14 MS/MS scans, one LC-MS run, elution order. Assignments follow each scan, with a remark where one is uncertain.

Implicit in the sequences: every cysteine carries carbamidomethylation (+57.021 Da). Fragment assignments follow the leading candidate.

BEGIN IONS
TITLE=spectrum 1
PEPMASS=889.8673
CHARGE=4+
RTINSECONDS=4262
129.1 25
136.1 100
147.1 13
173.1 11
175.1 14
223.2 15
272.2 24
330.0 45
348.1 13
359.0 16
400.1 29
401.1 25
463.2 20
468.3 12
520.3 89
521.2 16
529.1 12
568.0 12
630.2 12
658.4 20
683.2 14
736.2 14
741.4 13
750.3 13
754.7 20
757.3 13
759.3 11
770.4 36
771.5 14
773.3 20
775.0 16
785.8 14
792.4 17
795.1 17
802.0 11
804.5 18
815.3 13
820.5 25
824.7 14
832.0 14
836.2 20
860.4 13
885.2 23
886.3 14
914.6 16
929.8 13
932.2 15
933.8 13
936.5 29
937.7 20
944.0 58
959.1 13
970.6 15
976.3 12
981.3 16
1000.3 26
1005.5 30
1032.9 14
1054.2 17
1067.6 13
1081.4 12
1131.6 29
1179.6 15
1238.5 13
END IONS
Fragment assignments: 136.1 immonium Y | 173.1 a2 | 175.1 y1 | 272.2 y2 | 330.0 b3-H2O or y5^2 | 348.1 b3 | 400.1 y3 | 529.1 y4 | 658.4 y5 | 773.3 y6 | 936.5 y7 | 1067.6 b18^2 | 1081.4 b10-NH3 | 1131.6 b19^2 | 1179.6 y9
First choice: EAM(+15.99)AISEHNVKDDS(+79.97)DLS(+79.97)DKDNEYDEEKPR with an M+1 precursor
Confidence: 0.50
Other candidates: EAM(+15.99)AIS(+79.97)EHNVKDDSDLS(+79.97)DKDNEYDEEKPR with an M+1 precursor, 0.30; EAM(+15.99)AIS(+79.97)EHNVKDDS(+79.97)DLSDKDNEYDEEKPR with an M+1 precursor, 0.05
Protein match: RNA polymerase-associated protein CTR9 (CTR9, P89105)
Measured neutral mass: 3555.440 Da (M+1 peak)

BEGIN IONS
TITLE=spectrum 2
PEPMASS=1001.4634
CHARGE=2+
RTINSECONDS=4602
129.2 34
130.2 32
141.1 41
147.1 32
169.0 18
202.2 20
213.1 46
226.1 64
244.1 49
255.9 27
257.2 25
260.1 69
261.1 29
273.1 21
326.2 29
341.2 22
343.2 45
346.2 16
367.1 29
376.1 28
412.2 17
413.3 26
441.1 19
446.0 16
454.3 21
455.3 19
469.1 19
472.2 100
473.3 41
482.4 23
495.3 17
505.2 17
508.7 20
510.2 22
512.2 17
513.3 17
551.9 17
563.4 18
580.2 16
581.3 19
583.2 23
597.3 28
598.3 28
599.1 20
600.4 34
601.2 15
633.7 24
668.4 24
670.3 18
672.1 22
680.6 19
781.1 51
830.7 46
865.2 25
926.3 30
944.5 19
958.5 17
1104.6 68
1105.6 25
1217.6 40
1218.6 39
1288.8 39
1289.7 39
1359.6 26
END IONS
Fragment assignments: 129.2 y1-H2O | 147.1 y1 or a2 | 244.1 b3-H3PO4 | 260.1 y2 | 343.2 b4-H3PO4 | 413.3 a4 | 441.1 b4 | 454.3 y4-H2O | 472.2 y4 | 473.3 y4+i | 510.2 b5-H2O | 600.4 y5 | 601.2 y5+i | 680.6 y12^2 | 781.1 y14^2 | 830.7 y15^2 or y7 | 865.2 y16-H3PO4^2 | 944.5 y8 | 1104.6 y9 | 1105.6 y9+i | 1217.6 y10 | 1288.8 y11 | 1289.7 y11+i | 1359.6 y12
First choice: SSS(+79.97)VSNAALCNTEKPDLK with an M+1 precursor
Confidence: 0.60
Other candidates: SS(+79.97)SVSNAALCNTEKPDLK with an M+1 precursor, 0.25; S(+79.97)SSVSNAALCNTEKPDLK with an M+1 precursor, 0.10
Protein match: GLC7-interacting protein 3 (GIP3, Q03016)
Measured neutral mass: 2000.912 Da (M+1 peak)

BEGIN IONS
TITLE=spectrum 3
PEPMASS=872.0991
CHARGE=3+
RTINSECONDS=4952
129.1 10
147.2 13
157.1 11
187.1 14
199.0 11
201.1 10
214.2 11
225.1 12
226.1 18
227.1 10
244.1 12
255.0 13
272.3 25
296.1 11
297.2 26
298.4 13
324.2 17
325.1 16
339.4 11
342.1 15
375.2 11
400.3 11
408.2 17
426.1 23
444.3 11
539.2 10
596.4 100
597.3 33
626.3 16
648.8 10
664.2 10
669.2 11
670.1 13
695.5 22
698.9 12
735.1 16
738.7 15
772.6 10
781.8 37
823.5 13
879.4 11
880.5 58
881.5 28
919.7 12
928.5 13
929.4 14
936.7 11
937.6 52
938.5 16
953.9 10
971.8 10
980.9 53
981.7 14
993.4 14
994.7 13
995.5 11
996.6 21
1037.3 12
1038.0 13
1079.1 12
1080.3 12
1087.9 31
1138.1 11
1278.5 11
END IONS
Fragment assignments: 157.1 b2-H3PO4 or y1-H2O | 244.1 b3-H3PO4 | 255.0 b2 | 272.3 y2 | 324.2 b3-H2O | 342.1 b3 | 400.3 y3 | 444.3 b5-H3PO4 | 596.4 y5 | 597.3 y5+i | 669.2 y12^2 | 695.5 y6 | 772.6 y14-H2O^2 | 823.5 y7 | 880.5 y8 | 881.5 y8+i | 980.9 y18^2 | 1037.3 y19^2 | 1087.9 y20^2
First choice: S(+79.97)SSVTLSPTISHNNNN(+0.98)GKVPVQPR
Confidence: 0.70
Other candidates: S(+79.97)SSVTLSPTISHN(+0.98)NNNGKVPVQPR, 0.10; S(+79.97)SSVTLSPTISHNNN(+0.98)NGKVPVQPR, 0.05; other, 0.15
Protein match: Zinc finger protein MSN4 (MSN4, P33749)
Measured neutral mass: 2613.275 Da

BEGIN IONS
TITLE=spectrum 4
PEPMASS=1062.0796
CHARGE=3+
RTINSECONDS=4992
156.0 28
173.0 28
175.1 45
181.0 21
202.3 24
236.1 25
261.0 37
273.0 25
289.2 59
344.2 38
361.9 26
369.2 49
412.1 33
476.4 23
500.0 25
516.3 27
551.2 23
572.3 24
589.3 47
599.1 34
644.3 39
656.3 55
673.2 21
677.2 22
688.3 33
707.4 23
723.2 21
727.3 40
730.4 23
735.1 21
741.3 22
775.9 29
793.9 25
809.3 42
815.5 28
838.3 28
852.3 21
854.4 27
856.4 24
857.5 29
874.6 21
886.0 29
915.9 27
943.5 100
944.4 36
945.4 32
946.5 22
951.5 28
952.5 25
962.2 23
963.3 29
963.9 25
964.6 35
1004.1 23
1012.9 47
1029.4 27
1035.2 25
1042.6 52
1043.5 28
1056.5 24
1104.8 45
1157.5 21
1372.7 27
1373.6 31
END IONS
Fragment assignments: 175.1 y1 | 369.2 y3 | 656.3 y6 | 727.3 y7 | 809.3 y15^2 | 838.3 y8-H2O | 856.4 y8 | 857.5 b16-H3PO4^2 | 943.5 y9 | 944.4 y9+i | 1042.6 y10 | 1043.5 y10+i | 1157.5 y11 | 1372.7 y13
First choice: SCNNDDSS(+79.97)PYTASSMNTNDVSEAGTEGHR with an M+1 precursor
Confidence: 0.30
Other candidates: SCNNDDSSPYTASS(+79.97)MNTNDVSEAGTEGHR with an M+1 precursor, 0.20; SCNNDDSSPYTAS(+79.97)SMNTNDVSEAGTEGHR with an M+1 precursor, 0.15; SCNNDDSSPYT(+79.97)ASSMNTNDVSEAGTEGHR with an M+1 precursor, 0.10; other, 0.25
Measured neutral mass: 3183.217 Da (M+1 peak)

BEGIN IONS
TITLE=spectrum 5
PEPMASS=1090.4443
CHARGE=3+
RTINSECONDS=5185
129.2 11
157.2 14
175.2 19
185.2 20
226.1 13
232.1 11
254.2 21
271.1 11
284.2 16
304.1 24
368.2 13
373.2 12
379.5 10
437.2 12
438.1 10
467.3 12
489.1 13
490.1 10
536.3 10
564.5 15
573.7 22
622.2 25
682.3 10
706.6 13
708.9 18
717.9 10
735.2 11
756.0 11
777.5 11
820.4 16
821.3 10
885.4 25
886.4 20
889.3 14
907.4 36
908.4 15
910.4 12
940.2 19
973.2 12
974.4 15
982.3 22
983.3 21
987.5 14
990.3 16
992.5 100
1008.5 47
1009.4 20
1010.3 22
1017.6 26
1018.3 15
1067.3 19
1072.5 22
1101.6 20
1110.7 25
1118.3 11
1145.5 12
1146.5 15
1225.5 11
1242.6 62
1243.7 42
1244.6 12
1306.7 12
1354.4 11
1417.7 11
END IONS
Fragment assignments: 157.2 a2 or y1-H2O | 175.2 y1 | 185.2 b2 | 254.2 b3-H3PO4 | 304.1 y2 | 368.2 b4-H3PO4 | 622.2 b6-H3PO4 or y10^2 | 708.9 y12^2 | 820.4 y6 | 821.3 y6+i | 907.4 y7 | 908.4 y7+i | 982.3 y17^2 | 1008.5 y8 | 1009.4 y8+i | 1017.6 y18^2 | 1067.3 y19^2 | 1110.7 y20^2 | 1145.5 y9 | 1225.5 y10-NH3 | 1242.6 y10 | 1243.7 y10+i
First choice: SPS(+79.97)NSS(+79.97)LNTSVASSNEESSPHTSNCLEER with an M+2 precursor
Confidence: 0.15
Other candidates: S(+79.97)PSNSS(+79.97)LNTSVASSNEESSPHTSNCLEER with an M+2 precursor, 0.10; SPS(+79.97)NSSLNTS(+79.97)VASSNEESSPHTSNCLEER with an M+2 precursor, 0.10; SPS(+79.97)NS(+79.97)SLNTSVASSNEESSPHTSNCLEER with an M+2 precursor, 0.10; other, 0.55
Measured neutral mass: 3268.311 Da (M+2 peak)

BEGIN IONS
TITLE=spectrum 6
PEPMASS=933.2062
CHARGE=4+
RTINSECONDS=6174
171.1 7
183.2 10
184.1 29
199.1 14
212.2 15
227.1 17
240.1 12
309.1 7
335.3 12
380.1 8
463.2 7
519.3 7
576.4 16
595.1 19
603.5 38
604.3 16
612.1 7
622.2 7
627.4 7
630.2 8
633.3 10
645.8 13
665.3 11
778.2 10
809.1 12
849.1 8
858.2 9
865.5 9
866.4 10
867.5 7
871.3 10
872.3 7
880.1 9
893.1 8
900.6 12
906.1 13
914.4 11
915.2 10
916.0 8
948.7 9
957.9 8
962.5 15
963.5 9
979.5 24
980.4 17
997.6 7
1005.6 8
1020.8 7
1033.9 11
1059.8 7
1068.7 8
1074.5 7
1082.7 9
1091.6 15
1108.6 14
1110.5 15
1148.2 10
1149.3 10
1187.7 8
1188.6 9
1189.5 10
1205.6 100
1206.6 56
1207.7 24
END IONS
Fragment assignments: 184.1 a2 | 212.2 b2 | 309.1 b3 | 335.3 y3 | 463.2 y4 | 576.4 y5 | 603.5 y11^2 | 865.5 y8 | 880.1 b16^2 | 979.5 y9 | 980.4 y9+i | 1059.8 b19-H2O^2 | 1068.7 b19^2 | 1091.6 y10-NH3 | 1108.6 y10 | 1188.6 y11-NH3 | 1205.6 y11 | 1206.6 y11+i
First choice: NPPAIDNNNKLDHTTLS(+79.97)PISTSIPENSSDLQTSK with an M+1 precursor
Confidence: 0.60
Other candidates: NPPAIDNNNKLDHT(+79.97)TLSPISTSIPENSSDLQTSK with an M+1 precursor, 0.10; NPPAIDNNNKLDHTT(+79.97)LSPISTSIPENSSDLQTSK with an M+1 precursor, 0.10; NPPAIDNNNKLDHTTLSPIS(+79.97)TSIPENSSDLQTSK with an M+1 precursor, 0.05; other, 0.15
Protein match: GTPase-activating protein SAC7 (SAC7, P17121)
Measured neutral mass: 3728.796 Da (M+1 peak)

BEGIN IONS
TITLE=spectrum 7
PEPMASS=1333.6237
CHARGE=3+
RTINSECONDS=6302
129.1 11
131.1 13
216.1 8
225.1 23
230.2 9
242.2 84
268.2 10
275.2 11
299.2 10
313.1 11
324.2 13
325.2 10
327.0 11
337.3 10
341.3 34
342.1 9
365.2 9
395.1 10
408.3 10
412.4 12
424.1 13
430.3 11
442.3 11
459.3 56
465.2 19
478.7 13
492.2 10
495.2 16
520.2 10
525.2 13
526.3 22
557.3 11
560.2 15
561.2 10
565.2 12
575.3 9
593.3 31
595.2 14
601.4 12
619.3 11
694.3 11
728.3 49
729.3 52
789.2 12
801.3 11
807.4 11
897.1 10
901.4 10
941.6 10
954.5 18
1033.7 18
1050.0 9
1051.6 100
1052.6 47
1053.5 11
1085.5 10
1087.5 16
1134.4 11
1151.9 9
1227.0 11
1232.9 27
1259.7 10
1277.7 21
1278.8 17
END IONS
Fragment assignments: 129.1 y1-H2O | 225.1 b2-NH3 | 230.2 y4^2 | 242.2 b2 | 275.2 y2 | 324.2 b3-NH3 | 341.3 b3 | 412.4 b4 | 442.3 y4-NH3 | 459.3 y4 | 526.3 y10^2 | 560.2 y5 | 728.3 y7 | 954.5 y9 or y18-H3PO4^2 | 1051.6 y10 | 1052.6 y10+i | 1232.9 y23-H3PO4^2 or y22^2 | 1259.7 y12-H2O | 1277.7 y12 or b23^2
First choice: IQVATTTYEDNVTPQTDDNFVSNS(+79.97)PEPPEPATPSKK with an M+1 precursor
Confidence: 0.55
Other candidates: IQVATTTYEDNVTPQTDDNFVS(+79.97)NSPEPPEPATPSKK with an M+1 precursor, 0.10; IQVATTTYEDNVT(+79.97)PQTDDNFVSNSPEPPEPATPSKK with an M+1 precursor, 0.10; other, 0.25
Measured neutral mass: 3997.849 Da (M+1 peak)

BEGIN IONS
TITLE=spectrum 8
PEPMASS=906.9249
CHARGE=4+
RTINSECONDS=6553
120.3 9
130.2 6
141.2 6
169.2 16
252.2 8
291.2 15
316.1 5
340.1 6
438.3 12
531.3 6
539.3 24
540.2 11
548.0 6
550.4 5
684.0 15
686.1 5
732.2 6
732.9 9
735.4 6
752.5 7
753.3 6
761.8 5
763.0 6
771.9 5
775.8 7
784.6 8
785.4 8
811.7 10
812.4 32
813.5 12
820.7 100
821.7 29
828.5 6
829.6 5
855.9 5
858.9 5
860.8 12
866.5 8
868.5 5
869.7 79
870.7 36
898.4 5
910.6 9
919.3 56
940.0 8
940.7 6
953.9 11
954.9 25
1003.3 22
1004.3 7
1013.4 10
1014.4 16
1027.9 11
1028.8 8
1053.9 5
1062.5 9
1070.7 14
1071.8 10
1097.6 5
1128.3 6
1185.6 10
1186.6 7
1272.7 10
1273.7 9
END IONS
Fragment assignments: 120.3 immonium F | 130.2 y1-NH3 | 291.2 y3 | 438.3 y4 | 539.3 y5 | 540.2 y5+i | 684.0 b13-H3PO4^2 | 732.9 b13^2 | 735.4 y7-NH3 | 752.5 y7 | 763.0 b15-H3PO4^2 | 820.7 b16-H3PO4^2 | 866.5 y8 | 869.7 b16^2 | 919.3 b17^2 | 953.9 b19-H3PO4^2 | 1003.3 b19^2 | 1013.4 y9 | 1070.7 y10 | 1071.8 y10+i | 1128.3 b22-H3PO4^2 | 1185.6 y11 | 1186.6 y11+i | 1272.7 y12 | 1273.7 y12+i
First choice: RSNGQSLS(+79.97)PVRSDSADVPAFSNSN(+0.98)GFNNVTFGSK
Confidence: 0.40
Other candidates: RSN(+0.98)GQSLS(+79.97)PVRSDSADVPAFSNSNGFNNVTFGSK, 0.30; other, 0.30
Measured neutral mass: 3623.670 Da

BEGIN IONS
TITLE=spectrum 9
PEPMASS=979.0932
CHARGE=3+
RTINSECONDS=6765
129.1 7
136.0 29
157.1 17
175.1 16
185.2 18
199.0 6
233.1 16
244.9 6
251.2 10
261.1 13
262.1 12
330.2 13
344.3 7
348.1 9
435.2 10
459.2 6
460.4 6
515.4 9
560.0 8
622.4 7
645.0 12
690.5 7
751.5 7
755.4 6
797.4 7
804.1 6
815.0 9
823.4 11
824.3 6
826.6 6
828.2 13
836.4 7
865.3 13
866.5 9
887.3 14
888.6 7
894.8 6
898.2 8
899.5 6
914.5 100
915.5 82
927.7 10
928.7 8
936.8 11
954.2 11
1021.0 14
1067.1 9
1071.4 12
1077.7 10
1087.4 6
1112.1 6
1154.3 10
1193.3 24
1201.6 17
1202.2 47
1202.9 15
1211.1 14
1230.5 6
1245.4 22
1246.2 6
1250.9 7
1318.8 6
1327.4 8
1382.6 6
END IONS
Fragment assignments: 136.0 immonium Y | 157.1 a2 or y1-H2O | 175.1 y1 | 185.2 b2 | 330.2 b3-H2O | 348.1 b3 | 435.2 b4 | 751.5 y7 | 826.6 y14^2 | 865.3 y8 | 899.5 y16-H3PO4^2 | 1021.0 y19-H3PO4^2 | 1071.4 y20-H3PO4^2 | 1202.2 y21^2 | 1250.9 y22^2
First choice: SPYSPYTGEGMLYNRS(+79.97)ADNLMASSSR with an M+1 precursor
Confidence: 0.95
Other candidates: none in contention
Intensity explained: 26%
Protein match: Regulator of the glycerol channel 1 (RGC1, Q06108)
Measured neutral mass: 2934.258 Da (M+1 peak)
Order not shown by the fragments: S1-P2, Y6-L12, Y13-D18, L20-S25

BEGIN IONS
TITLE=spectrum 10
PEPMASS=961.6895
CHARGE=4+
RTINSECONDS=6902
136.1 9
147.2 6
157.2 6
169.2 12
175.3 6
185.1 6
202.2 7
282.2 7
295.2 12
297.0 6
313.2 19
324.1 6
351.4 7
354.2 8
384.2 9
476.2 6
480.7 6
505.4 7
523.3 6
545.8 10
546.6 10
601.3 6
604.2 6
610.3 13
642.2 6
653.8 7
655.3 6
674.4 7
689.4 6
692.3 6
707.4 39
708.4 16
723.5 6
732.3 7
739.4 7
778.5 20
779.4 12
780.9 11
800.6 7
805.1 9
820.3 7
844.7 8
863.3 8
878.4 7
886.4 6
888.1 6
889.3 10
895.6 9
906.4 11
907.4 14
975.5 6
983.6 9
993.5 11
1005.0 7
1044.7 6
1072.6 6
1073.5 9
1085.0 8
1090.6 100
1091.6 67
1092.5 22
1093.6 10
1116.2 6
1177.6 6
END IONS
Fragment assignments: 136.1 immonium Y | 157.2 y1-H2O | 354.2 y6^2 | 384.2 b3-H2O | 505.4 y4-H2O | 523.3 y4 | 545.8 y10^2 | 546.6 b10-H3PO4^2 | 610.3 y5 | 689.4 y6-H2O | 707.4 y6 | 708.4 y6+i | 778.5 y7 | 779.4 y7+i | 805.1 b13^2 | 820.3 b7-H2O | 889.3 y8-NH3 | 906.4 y8 | 907.4 b8-H3PO4 | 975.5 y9-H2O | 993.5 y9 | 1072.6 y10-H2O | 1073.5 y10-NH3 | 1090.6 y10 | 1091.6 y10+i | 1177.6 b21-H3PO4^2
First choice: WTNDHPSS(+79.97)PSQYQYPSQPALSTSIPSQAPSFSNR with an M+1 precursor
Confidence: 0.25
Other candidates: WT(+79.97)NDHPSSPSQYQYPSQPALSTSIPSQAPSFSNR with an M+1 precursor, 0.15; WTNDHPS(+79.97)SPSQYQYPSQPALSTSIPSQAPSFSNR with an M+1 precursor, 0.10; WTNDHPSSPSQY(+79.97)QYPSQPALSTSIPSQAPSFSNR with an M+1 precursor, 0.10; other, 0.40
Measured neutral mass: 3842.729 Da (M+1 peak)

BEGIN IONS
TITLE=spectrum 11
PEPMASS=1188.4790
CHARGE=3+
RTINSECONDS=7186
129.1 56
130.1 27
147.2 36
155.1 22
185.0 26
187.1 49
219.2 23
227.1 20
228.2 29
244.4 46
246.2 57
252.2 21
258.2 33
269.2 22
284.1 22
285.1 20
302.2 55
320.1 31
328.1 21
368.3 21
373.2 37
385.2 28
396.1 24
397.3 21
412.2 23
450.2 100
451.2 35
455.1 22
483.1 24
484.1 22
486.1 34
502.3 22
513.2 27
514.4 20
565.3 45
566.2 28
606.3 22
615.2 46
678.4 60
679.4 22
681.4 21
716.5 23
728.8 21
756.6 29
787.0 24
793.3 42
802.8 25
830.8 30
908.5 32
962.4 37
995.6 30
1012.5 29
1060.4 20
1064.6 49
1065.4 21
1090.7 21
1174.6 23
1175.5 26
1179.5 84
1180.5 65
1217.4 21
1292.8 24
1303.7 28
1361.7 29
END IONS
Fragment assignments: 129.1 b2 | 147.2 y1 | 187.1 b4^2 | 228.2 y2-H2O | 246.2 y2 | 258.2 b3 | 373.2 b4 | 412.2 b5-H2O | 450.2 y4 | 451.2 y4+i | 565.3 y5 | 678.4 y6 | 679.4 y6+i | 716.5 b14^2 | 793.3 y7 | 908.5 y8 | 995.6 y9 | 1064.6 y10-H3PO4 | 1065.4 y10-H3PO4+i | 1179.5 y11-H3PO4 | 1180.5 y11-H3PO4+i | 1303.7 b13
First choice: AGEDGASTVERETQEDDTNS(+79.97)IDS(+79.97)SDDLDGFVK with an M+1 precursor
Confidence: 0.25
Other candidates: AGEDGASTVERETQEDDT(+79.97)NSIDS(+79.97)SDDLDGFVK with an M+1 precursor, 0.20; AGEDGAS(+79.97)TVERETQEDDTNSIDS(+79.97)SDDLDGFVK with an M+1 precursor, 0.10; AGEDGAST(+79.97)VERETQEDDTNSIDS(+79.97)SDDLDGFVK with an M+1 precursor, 0.10; other, 0.35
Measured neutral mass: 3562.415 Da (M+1 peak)

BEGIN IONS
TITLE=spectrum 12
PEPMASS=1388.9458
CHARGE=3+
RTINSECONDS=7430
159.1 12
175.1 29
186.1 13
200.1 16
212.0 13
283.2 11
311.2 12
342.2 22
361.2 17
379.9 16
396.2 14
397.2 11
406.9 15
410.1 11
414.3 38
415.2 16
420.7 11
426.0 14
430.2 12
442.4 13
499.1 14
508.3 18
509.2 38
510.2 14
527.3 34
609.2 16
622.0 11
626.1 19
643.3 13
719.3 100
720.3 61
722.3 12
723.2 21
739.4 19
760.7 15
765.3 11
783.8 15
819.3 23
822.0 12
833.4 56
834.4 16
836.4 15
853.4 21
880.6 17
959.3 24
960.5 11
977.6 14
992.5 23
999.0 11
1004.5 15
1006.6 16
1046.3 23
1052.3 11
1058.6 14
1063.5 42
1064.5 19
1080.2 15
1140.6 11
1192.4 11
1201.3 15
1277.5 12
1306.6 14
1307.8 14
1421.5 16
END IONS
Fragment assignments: 159.1 immonium W | 175.1 y1 | 186.1 b2 | 361.2 y2 | 396.2 b4-H2O | 414.3 b4 | 508.3 y3 | 509.2 b5-H2O | 527.3 b5 | 719.3 y5 | 722.3 b7-H2O | 833.4 y6 | 834.4 y6+i | 836.4 b8-NH3 | 853.4 b8 | 1063.5 y8 | 1140.6 y19^2 | 1192.4 y9 | 1306.6 y10 | 1307.8 y10+i | 1421.5 y11
First choice: NANNIVNIVSDAGANDTSNNETNNGNDDNETENPNFWR with an M+1 precursor
Confidence: 0.85
Other candidates: other, 0.15
Intensity explained: 44%
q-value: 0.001
Protein match: SCF E3 ubiquitin ligase complex F-box protein GRR1 (GRR1, P24814)
Measured neutral mass: 4163.816 Da (M+1 peak)
Order not shown by the fragments: N1-A2, V6-I8, V9-N19, N20-D27, T31-E32, P34-N35

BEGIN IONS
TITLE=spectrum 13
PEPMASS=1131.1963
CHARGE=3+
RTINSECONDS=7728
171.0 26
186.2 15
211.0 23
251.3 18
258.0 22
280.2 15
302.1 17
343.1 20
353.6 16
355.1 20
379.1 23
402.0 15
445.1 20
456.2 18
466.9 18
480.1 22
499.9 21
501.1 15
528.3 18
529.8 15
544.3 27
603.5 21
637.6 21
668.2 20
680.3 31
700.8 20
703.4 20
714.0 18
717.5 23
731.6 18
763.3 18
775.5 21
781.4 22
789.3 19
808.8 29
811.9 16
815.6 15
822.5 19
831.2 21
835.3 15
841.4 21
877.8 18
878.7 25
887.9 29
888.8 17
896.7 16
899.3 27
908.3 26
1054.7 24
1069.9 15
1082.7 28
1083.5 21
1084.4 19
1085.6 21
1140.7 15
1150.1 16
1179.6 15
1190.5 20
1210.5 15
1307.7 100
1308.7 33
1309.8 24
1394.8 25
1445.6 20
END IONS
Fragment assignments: 258.0 b2 | 379.1 y3 | 480.1 y4 | 528.3 b4-NH3 | 789.3 y7-H2O | 878.7 b14^2 | 1179.6 b20-H3PO4^2 | 1210.5 y10 | 1307.7 y11 or y22^2 | 1394.8 y12
First choice: QETWMTS(+79.97)PKETQDLLQSPQFQQAQTFGR with an M+1 precursor
Confidence: 0.45
Other candidates: QETWMTSPKETQDLLQS(+79.97)PQFQQAQTFGR with an M+1 precursor, 0.10; QETWMT(+79.97)SPKETQDLLQSPQFQQAQTFGR with an M+1 precursor, 0.10; other, 0.35
Measured neutral mass: 3390.567 Da (M+1 peak)

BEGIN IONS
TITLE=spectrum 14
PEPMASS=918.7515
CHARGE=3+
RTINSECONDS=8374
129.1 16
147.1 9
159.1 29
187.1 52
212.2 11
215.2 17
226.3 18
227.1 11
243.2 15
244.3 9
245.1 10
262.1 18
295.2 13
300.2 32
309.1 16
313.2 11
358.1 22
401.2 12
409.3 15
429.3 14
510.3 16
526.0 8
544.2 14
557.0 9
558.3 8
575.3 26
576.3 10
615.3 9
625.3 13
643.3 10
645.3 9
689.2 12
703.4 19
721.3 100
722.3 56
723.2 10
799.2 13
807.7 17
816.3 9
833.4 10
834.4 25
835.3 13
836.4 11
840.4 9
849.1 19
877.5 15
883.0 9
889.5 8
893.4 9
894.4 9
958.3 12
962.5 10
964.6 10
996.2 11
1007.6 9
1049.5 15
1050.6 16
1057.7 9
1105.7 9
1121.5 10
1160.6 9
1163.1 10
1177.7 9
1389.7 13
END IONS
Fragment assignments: 129.1 y1-H2O | 147.1 y1 | 159.1 a2 | 187.1 b2 | 245.1 y2-NH3 | 262.1 y2 | 300.2 b3 | 409.3 y3 | 429.3 b4 | 510.3 y4 | 544.2 b5 | 643.3 b6 | 703.4 y6-H2O | 721.3 y6 | 722.3 y6+i | 807.7 y15-H3PO4^2 or y14^2 | 833.4 a8 | 834.4 y7 | 835.3 y7+i | 962.5 y8 | 1049.5 y9 | 1105.7 y19^2 | 1121.5 b10-H2O | 1160.6 y10-NH3 | 1163.1 y20^2 | 1177.7 y10
First choice: DALEDVFAT(+79.97)PKS(+79.97)AAQSQLPNTFDK with an M+1 precursor
Confidence: 0.95
Other candidates: none in contention
Intensity explained: 54%
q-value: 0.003
Protein match: Suppressor of lethality of KEX2 GAS1 double null mutant protein 1 (SKG1, P36169)
Measured neutral mass: 2753.233 Da (M+1 peak)
Order not shown by the fragments: D1-A2, F7-A14, P19-N20

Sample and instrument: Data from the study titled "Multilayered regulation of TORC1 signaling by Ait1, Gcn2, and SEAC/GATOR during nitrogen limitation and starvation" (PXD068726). The sample analysed here came from Saccharomyces cerevisiae. Proteins reduced/alkylated (TCEP, iodoacetamide), digested with LysC then trypsin, C18 desalted, phosphopeptides enriched with Ti(IV)-IMAC (flow-through kept for total protein); label-free LC-MS/MS on Orbitrap Fusion Lumos. The peptides result from digestion with trypsin. Measurements were performed with Orbitrap Fusion Lumos as the instrument. Fragment masses are of low resolution, good to about 0.5 m/z.